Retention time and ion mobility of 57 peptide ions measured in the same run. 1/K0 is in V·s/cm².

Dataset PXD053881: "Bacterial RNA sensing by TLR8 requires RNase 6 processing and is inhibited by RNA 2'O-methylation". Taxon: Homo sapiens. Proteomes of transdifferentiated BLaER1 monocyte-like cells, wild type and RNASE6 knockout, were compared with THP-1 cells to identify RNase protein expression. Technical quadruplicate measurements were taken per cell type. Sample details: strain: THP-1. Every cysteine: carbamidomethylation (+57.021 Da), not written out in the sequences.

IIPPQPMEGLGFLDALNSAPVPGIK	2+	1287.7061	92.3	1.345
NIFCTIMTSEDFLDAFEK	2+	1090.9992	94.5	1.212
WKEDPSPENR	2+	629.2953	9.4	0.902
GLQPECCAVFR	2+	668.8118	42.8	0.933
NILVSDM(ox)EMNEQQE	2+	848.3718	57.4	1.064
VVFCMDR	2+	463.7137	33.9	0.787
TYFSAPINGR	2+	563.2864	40.1	0.893
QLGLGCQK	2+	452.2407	13.6	0.806
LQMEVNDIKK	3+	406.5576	24.4	0.704
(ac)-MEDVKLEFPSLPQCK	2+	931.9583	83.2	1.150
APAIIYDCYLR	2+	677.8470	63.8	0.996
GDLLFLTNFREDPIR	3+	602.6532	80.2	0.872
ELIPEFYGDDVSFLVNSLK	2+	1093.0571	93.4	1.238
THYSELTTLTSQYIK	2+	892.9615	63.1	1.109
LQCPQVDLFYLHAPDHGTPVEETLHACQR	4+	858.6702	70.9	1.055
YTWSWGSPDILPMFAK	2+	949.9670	90.9	1.128
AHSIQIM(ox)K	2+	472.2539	7.5	0.793
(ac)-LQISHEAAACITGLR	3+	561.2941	65.2	0.847
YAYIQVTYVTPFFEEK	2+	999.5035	85.7	1.163
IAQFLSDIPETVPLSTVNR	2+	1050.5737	84.0	1.221
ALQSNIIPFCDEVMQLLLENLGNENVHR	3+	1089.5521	95.2	1.070
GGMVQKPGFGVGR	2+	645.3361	24.5	0.942
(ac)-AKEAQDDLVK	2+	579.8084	17.7	0.906
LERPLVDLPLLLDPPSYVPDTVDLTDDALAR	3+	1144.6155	93.6	1.101
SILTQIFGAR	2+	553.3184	83.0	0.862
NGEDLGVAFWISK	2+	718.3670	79.4	0.958
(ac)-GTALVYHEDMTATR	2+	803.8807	48.8	1.067
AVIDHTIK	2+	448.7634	10.0	0.823
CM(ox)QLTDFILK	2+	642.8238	69.6	0.958
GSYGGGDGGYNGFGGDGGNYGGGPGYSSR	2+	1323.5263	46.3	1.246
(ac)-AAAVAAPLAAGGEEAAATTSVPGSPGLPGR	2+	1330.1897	82.0	1.528
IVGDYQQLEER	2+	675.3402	36.6	0.964
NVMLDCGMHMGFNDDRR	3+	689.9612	50.2	0.915
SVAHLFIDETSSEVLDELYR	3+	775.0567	85.9	0.938
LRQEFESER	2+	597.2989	9.3	0.914
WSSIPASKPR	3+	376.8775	15.3	0.777
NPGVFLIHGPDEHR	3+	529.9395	37.5	0.808
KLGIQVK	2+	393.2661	11.2	0.760
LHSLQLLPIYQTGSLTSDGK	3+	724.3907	73.6	0.880
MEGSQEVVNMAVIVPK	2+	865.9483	70.8	1.099
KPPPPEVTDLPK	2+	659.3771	24.6	0.947
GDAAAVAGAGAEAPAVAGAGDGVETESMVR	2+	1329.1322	60.1	1.317
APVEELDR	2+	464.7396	9.7	0.855
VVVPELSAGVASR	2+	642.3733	52.9	0.926
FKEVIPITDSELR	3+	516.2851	57.4	0.802
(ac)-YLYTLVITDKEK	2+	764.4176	76.0	1.067
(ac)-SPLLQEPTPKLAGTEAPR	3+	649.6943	74.1	0.921
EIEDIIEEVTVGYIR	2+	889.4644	91.4	1.103
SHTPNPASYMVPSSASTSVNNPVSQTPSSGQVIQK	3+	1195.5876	59.6	1.115
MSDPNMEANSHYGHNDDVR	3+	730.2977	16.6	0.880
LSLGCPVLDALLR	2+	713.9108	89.6	1.013
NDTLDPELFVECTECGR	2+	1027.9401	75.9	1.207
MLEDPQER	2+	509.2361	13.4	0.839
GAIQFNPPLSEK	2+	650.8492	54.1	0.922
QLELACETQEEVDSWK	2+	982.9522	70.3	1.140
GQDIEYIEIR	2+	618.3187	52.6	0.918
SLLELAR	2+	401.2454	45.6	0.761